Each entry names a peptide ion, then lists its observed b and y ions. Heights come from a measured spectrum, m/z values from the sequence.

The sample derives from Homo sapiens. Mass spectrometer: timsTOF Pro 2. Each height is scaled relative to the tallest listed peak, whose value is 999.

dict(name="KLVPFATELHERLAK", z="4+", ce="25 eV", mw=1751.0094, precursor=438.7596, ions={341.255: (316, "b3"), 377.222: (845, "y6(2+)"), 433.764: (478, "y7(2+)"), 438.307: (709, "b4"), 487.335: (999, "y4"), 498.285: (734, "y8(2+)"), 548.809: (495, "y9(2+)"), 584.328: (939, "y10(2+)"), 585.376: (649, "b5"), 616.378: (470, "y5"), 656.413: (248, "b6"), 657.862: (692, "y11(2+)"), 753.437: (692, "y6"), 757.461: (470, "b7"), 866.521: (632, "y7"), 886.503: (367, "b8"), 995.563: (367, "y8")})

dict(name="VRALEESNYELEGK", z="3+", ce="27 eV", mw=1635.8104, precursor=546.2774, ions={256.177: (358, "b2"), 285.174: (372, "b5(2+)"), 327.214: (165, "b3"), 333.177: (283, "y3"), 349.695: (339, "b6(2+)"), 369.687: (254, "y6(2+)"), 393.211: (420, "b7(2+)"), 440.298: (410, "b4"), 446.261: (674, "y4"), 450.233: (377, "b8(2+)"), 531.764: (688, "b9(2+)"), 569.341: (999, "b5"), 575.304: (603, "y5"), 698.383: (976, "b6"), 738.367: (641, "y6"), 769.378: (467, "y13(2+)"), 785.415: (297, "b7"), 852.410: (674, "y7"), 899.458: (698, "b8"), 939.442: (386, "y8"), 1062.521: (311, "b9"), 1068.484: (330, "y9"), 1191.564: (47, "b10")})

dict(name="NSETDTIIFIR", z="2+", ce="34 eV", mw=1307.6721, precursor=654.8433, ions={288.203: (418, "y2"), 331.125: (195, "b3"), 432.173: (226, "b4"), 435.271: (359, "y3"), 547.199: (207, "b5"), 548.355: (589, "y4"), 648.247: (176, "b6"), 661.440: (285, "y5"), 761.331: (328, "b7"), 762.487: (999, "y6"), 877.514: (613, "y7"), 978.562: (769, "y8"), 1021.484: (176, "b9"), 1107.604: (414, "y9"), 1194.636: (300, "y10")})

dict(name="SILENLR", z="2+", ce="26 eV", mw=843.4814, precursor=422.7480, ions={288.203: (225, "y2"), 402.246: (210, "y3"), 443.250: (160, "b4"), 531.289: (291, "y4"), 557.293: (88, "b5"), 644.373: (999, "y5"), 670.377: (210, "b6"), 757.457: (210, "y6")})

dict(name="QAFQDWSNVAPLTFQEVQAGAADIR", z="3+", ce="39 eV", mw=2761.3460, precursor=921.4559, ions={288.203: (187, "y2"), 337.185: (344, "y7(2+)"), 401.214: (236, "y8(2+)"), 403.230: (203, "y3"), 450.749: (220, "y9(2+)"), 474.267: (377, "y4"), 545.304: (187, "y5"), 579.299: (256, "y11(2+)"), 590.257: (233, "b5"), 602.326: (999, "y6"), 652.833: (203, "y12(2+)"), 673.363: (370, "y7"), 776.336: (475, "b6"), 801.421: (613, "y8"), 808.426: (396, "y15(2+)"), 843.944: (416, "y16(2+)"), 863.368: (279, "b7"), 900.490: (295, "y9"), 950.500: (256, "y18(2+)"), 977.411: (282, "b8"), 994.016: (128, "y19(2+)"), 1029.532: (377, "y10"), 1076.480: (220, "b9"), 1147.517: (485, "b10"), 1157.591: (190, "y11"), 1304.659: (147, "y12"), 1357.654: (210, "b12"), 1405.707: (85, "y13"), 1518.791: (82, "y14"), 1615.844: (33, "y15"), 1686.881: (88, "y16")})

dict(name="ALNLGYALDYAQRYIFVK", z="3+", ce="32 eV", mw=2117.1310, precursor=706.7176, ions={594.332: (311, "y9(2+)"), 669.397: (322, "y5"), 708.388: (370, "y11(2+)"), 725.378: (258, "b13(2+)"), 743.906: (403, "y12(2+)"), 825.438: (242, "y13(2+)"), 853.949: (301, "y14(2+)"), 910.491: (236, "y15(2+)"), 967.512: (999, "y16(2+)"), 1094.552: (226, "b10"), 1302.684: (220, "y10"), 1486.805: (156, "y12")})

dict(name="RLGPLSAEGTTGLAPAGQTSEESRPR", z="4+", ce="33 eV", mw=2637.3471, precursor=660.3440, ions={272.172: (36, "y2"), 327.214: (40, "b3"), 412.735: (228, "b8(2+)"), 424.267: (110, "b4"), 428.273: (72, "y3"), 441.246: (121, "b9(2+)"), 481.239: (110, "y8(2+)"), 491.769: (147, "b10(2+)"), 515.305: (138, "y4"), 537.351: (166, "b5"), 542.293: (141, "b11(2+)"), 545.268: (97, "y9(2+)"), 573.779: (122, "y10(2+)"), 609.297: (98, "y11(2+)"), 624.383: (150, "b6"), 627.346: (66, "b13(2+)"), 644.347: (105, "y5"), 657.823: (999, "y12(2+)"), 662.865: (102, "b14(2+)"), 693.342: (530, "y13(2+)"), 695.420: (50, "b7"), 711.391: (24, "b15(2+)"), 749.884: (231, "y14(2+)"), 778.395: (286, "y15(2+)"), 824.462: (78, "b8"), 828.919: (102, "y16(2+)"), 860.422: (136, "y7"), 879.442: (141, "y17(2+)"), 881.484: (71, "b9"), 907.953: (145, "y18(2+)"), 961.470: (90, "y8"), 972.474: (112, "y19(2+)"), 982.532: (131, "b10"), 1007.993: (119, "y20(2+)"), 1051.509: (76, "y21(2+)"), 1083.579: (97, "b11"), 1089.528: (116, "y9"), 1140.601: (72, "b12"), 1146.550: (24, "y10"), 1217.587: (47, "y11"), 1324.722: (57, "b14")})

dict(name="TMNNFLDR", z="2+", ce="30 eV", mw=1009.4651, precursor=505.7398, ions={233.095: (231, "b2"), 290.146: (195, "y2"), 403.230: (408, "y3"), 461.181: (146, "b4"), 550.298: (207, "y4"), 664.341: (250, "y5"), 778.384: (999, "y6"), 909.425: (183, "y7")})

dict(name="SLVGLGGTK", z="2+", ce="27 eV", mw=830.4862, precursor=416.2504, ions={201.123: (11, "b2"), 248.160: (43, "y2"), 300.192: (20, "b3"), 305.182: (54, "y3"), 357.213: (13, "b4"), 362.203: (145, "y4"), 470.297: (13, "b5"), 475.287: (88, "y5"), 532.309: (661, "y6"), 631.377: (999, "y7"), 744.461: (39, "y8")})

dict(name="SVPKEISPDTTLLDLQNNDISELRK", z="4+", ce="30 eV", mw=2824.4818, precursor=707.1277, ions={544.788: (584, "y9(2+)"), 608.818: (694, "y10(2+)"), 632.373: (102, "y5"), 654.382: (279, "b6"), 665.360: (195, "y11(2+)"), 722.873: (889, "y12(2+)"), 741.414: (220, "b7"), 745.457: (390, "y6"), 779.415: (999, "y13(2+)"), 835.957: (948, "y14(2+)"), 860.484: (195, "y7"), 886.481: (770, "y15(2+)"), 937.005: (330, "y16(2+)"), 953.494: (203, "b9"), 1043.045: (212, "y18(2+)"), 1054.542: (440, "b10"), 1086.561: (203, "y19(2+)"), 1088.569: (296, "y9"), 1155.589: (584, "b11"), 1216.628: (483, "y10"), 1557.823: (102, "y13")})

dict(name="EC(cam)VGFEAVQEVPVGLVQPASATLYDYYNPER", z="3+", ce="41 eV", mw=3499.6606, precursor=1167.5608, ions={389.149: (228, "b3"), 401.214: (300, "y3"), 515.257: (735, "y4"), 678.321: (706, "y5"), 722.281: (321, "b6"), 793.319: (428, "b7"), 830.386: (357, "y14(2+)"), 841.384: (207, "y6"), 892.387: (400, "b8"), 894.415: (835, "y15(2+)"), 943.950: (357, "y16(2+)"), 956.411: (200, "y7"), 1020.445: (257, "b9"), 1029.002: (392, "y18(2+)"), 1119.474: (285, "y8"), 1127.063: (999, "y20(2+)"), 1149.488: (300, "b10"), 1176.597: (285, "y21(2+)"), 1232.558: (78, "y9"), 1248.557: (328, "b11"), 1305.148: (392, "y23(2+)"), 1345.609: (78, "b12"), 1354.682: (86, "y24(2+)"), 1404.643: (321, "y11"), 1444.678: (78, "b13"), 1614.783: (71, "b15"), 1659.765: (78, "y14")})

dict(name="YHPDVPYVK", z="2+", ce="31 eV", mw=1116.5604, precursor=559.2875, ions={246.181: (182, "y2"), 301.130: (344, "b2"), 398.182: (73, "b3"), 409.245: (187, "y3"), 506.297: (425, "y4"), 513.209: (131, "b4"), 605.366: (179, "y5"), 612.278: (134, "b5"), 709.330: (67, "b6"), 720.393: (109, "y6"), 817.445: (999, "y7"), 872.394: (246, "b7"), 954.504: (134, "y8"), 971.462: (162, "b8")})